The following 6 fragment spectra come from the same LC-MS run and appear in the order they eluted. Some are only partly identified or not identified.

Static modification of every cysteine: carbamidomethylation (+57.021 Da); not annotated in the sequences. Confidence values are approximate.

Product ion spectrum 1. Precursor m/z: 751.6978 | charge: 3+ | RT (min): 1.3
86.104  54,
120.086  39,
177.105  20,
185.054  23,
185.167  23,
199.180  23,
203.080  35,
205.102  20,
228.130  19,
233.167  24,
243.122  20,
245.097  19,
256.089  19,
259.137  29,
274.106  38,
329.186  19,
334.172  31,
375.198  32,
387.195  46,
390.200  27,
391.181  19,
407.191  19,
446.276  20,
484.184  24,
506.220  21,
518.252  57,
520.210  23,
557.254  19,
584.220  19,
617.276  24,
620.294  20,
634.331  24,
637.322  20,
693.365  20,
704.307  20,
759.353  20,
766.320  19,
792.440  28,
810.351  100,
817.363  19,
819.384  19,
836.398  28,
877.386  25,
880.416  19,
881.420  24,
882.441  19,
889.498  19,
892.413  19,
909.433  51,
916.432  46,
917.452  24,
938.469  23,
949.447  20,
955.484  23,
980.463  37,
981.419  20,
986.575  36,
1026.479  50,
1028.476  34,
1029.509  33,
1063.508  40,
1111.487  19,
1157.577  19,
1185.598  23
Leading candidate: VIGIDLGTTNSAMAVYEGNEAK
Confidence: 0.60
Neutral mass: 2252.072 Da
Explained peaks: 185.167 a2, 329.186 y3-H2O, 518.252 y5, 810.351 y7, 892.413 y8-NH3, 909.433 y8, 980.463 y9, 1111.487 y10

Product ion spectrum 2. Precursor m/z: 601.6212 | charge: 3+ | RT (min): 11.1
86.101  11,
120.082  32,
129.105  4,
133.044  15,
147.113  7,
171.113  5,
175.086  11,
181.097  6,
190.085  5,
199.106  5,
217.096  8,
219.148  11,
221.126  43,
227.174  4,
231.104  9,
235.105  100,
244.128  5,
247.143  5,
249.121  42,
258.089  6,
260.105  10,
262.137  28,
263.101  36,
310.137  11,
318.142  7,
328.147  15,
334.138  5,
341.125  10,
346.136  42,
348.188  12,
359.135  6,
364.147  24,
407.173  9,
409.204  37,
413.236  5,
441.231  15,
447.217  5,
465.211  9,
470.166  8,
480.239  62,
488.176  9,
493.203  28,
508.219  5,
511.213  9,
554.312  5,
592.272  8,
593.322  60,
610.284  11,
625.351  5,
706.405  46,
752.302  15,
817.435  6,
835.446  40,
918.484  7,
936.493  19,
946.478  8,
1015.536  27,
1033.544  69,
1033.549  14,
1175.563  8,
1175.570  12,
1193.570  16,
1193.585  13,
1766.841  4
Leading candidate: DFTFVCPTEIIAFDK
Confidence: 0.99
Formula: C84H123N17O25S | Precursor mass error: -9.9 ppm | Bonds covered: 13 of 14 | Taxon: Helicobacter pylori | Neutral mass: 1801.842 Da
Explained peaks: 120.082 imm F, 147.113 y1, 181.097 internal PT-H2O, 199.106 internal PT, 219.148 internal FV-CO, 221.126 internal FT-CO, 227.174 internal II, 235.105 a2, 244.128 y2-H2O, 247.143 internal FV, 249.121 internal FT, 258.089 internal CP, 260.105 internal VC, 262.137 y2, 263.101 b2, 310.137 internal PTE-H2O, 328.147 internal PTE, 334.138 internal AFD, 341.125 internal CPT-H2O, 346.136 b3-H2O, 348.188 internal TFV, 359.135 internal CPT, 364.147 b3, 407.173 internal FVC, 409.204 y3, 441.231 internal PTEI, 447.217 internal IAFD, 480.239 y4, 488.176 internal CPTE, 493.203 b4-H2O, 508.219 internal TFVC, 511.213 b4, 554.312 internal PTEII, 592.272 b5-H2O, 593.322 y5, 610.284 b5, 625.351 internal PTEIIA, 706.405 y6, 752.302 b6-H2O, 817.435 y7-H2O, 835.446 y7, 918.484 y8-H2O, 936.493 y8, 1015.536 y9-H2O, 1033.549 y9, 1175.570 y10-H2O, 1193.585 y10

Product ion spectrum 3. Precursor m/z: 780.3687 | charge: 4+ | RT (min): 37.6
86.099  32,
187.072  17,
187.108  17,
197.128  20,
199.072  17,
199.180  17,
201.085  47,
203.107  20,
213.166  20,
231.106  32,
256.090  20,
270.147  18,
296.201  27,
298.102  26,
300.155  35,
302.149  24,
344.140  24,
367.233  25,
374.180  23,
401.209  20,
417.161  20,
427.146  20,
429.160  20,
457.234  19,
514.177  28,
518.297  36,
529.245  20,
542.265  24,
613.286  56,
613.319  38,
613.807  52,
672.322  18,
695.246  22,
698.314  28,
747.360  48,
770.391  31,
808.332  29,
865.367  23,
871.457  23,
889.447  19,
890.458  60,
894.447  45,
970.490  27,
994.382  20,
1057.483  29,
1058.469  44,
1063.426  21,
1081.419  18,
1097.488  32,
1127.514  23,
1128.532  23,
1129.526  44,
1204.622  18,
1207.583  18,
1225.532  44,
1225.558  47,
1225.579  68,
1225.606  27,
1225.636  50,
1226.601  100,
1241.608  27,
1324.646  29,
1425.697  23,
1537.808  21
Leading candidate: EDAESYLGESVTEAVITVPAYFNDSQRK
Confidence: 0.90
Formula: C136H208N34O50 | Precursor mass error: -10.3 ppm | Bonds covered: 14 of 27 | Taxon: Helicobacter pylori | Neutral mass: 3117.446 Da
Explained peaks: 86.099 imm L/I, 298.102 b3-H2O, 300.155 internal LGE, 374.180 y6(2+), 427.146 b4-H2O, 514.177 b5-H2O, 518.297 y4, 529.245 y8(2+), 613.286 y10(2+), 613.319 y16(3+), 695.246 b6, 747.360 y6, 808.332 b7, 865.367 b8, 894.447 y7, 994.382 b9, 1057.483 y8, 1063.426 b10-H2O, 1081.419 b10, 1128.532 y9, 1207.583 y10-H2O, 1225.606 y10, 1324.646 y11, 1425.697 y12

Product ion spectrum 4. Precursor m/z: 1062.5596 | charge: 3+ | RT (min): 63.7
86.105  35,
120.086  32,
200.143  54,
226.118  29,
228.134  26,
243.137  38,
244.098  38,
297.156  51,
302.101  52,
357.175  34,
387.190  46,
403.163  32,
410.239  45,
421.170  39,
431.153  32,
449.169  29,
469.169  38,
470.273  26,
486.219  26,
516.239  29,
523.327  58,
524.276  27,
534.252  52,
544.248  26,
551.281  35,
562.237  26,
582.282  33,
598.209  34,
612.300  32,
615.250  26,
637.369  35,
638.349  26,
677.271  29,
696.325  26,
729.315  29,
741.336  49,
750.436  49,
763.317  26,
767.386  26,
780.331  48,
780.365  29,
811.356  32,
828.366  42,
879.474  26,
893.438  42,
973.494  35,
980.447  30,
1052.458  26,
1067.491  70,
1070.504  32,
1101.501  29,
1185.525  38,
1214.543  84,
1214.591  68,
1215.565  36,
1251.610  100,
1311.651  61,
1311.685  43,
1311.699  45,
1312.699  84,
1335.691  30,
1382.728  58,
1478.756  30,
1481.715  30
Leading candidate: NIPQALIDQLEEGGILVAPIQENNEQVIK
Confidence: 0.90
Formula: C140H233N37O47 | Precursor mass error: -12.9 ppm | Bonds covered: 9 of 28 | Taxon: Helicobacter pylori | Neutral mass: 3184.657 Da
Explained peaks: 200.143 a2, 228.134 b2, 524.276 b5, 551.281 y9(2+), 637.369 b6, 750.436 b7, 973.494 y8, 1311.685 y11, 1382.728 y12, 1478.756 b14

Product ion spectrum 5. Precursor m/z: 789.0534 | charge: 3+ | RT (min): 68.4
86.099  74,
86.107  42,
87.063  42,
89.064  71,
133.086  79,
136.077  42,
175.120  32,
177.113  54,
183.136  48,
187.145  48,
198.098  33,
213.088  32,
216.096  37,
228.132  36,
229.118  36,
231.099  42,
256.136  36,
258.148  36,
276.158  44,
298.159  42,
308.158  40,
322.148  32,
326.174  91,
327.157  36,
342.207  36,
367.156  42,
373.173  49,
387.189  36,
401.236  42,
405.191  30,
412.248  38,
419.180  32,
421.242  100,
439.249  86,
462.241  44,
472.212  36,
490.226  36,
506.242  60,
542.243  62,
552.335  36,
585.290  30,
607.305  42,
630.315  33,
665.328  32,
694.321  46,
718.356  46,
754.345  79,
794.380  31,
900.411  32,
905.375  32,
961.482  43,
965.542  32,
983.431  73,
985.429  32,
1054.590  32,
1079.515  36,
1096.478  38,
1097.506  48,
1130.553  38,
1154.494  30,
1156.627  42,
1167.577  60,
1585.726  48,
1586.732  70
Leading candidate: (pyro)-QITIIDLPGTYALNDFTTEEK
Confidence: 0.90
Formula: C107H165N23O37 | Precursor mass error: -14.9 ppm | Bonds covered: 10 of 20 | Taxon: Helicobacter pylori | Neutral mass: 2364.138 Da
Explained peaks: 136.077 imm Y, 258.148 y2-H2O, 276.158 y2, 308.158 b3-H2O, 326.174 b3, 387.189 y3-H2O, 405.191 y3, 421.242 b4-H2O, 439.249 b4, 490.226 internal LNDF, 506.242 y4, 552.335 b5, 607.305 y5, 754.345 y6, 983.431 y8, 1585.726 y14, 1586.732 y14 M+1

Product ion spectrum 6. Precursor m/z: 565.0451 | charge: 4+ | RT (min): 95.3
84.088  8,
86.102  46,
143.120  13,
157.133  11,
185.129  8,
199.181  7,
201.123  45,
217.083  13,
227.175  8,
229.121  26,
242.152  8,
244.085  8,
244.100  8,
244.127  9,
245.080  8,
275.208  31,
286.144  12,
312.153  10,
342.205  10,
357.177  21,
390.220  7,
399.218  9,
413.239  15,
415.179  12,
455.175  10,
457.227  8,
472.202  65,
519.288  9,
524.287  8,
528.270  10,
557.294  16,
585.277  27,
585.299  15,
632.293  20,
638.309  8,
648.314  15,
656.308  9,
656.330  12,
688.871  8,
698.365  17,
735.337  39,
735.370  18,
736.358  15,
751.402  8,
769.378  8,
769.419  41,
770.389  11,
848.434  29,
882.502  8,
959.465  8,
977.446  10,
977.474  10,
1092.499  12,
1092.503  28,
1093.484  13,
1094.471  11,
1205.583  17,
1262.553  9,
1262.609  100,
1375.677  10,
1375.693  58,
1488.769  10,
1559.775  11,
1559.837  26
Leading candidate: DLQDIIAILGLDELSEEDKK
Confidence: 0.99
Formula: C98H165N23O37 | Precursor mass error: -9.9 ppm | Bonds covered: 15 of 19 | Taxon: Helicobacter pylori | Neutral mass: 2256.151 Da
Explained peaks: 157.133 internal IA-CO, 185.129 internal IA, 199.181 internal II-CO, 201.123 a2, 217.083 internal SE, 227.175 internal II, 229.121 b2, 244.127 internal DK, 275.208 y2, 357.177 b3, 413.239 internal DIIA, 415.179 internal GLDE, 455.175 b4-NH3, 472.202 b4, 557.294 a5, 585.277 b5, 648.314 y5, 698.365 b6, 735.337 y6, 751.402 b7-H2O, 769.419 b7, 848.434 y7, 882.502 b8, 959.465 y8-H2O, 977.474 y8, 1092.503 y9, 1205.583 y10, 1262.609 y11, 1375.693 y12, 1488.769 y13, 1559.837 y14

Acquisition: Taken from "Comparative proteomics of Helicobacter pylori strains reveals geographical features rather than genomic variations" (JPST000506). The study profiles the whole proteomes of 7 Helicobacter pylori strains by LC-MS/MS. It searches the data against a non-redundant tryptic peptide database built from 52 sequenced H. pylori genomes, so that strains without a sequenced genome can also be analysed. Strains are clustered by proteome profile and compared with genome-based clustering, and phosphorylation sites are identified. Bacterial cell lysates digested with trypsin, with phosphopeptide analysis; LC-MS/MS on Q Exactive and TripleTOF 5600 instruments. Conditions of this sample: organism: Helicobacter pylori. Protein cleavage by trypsin.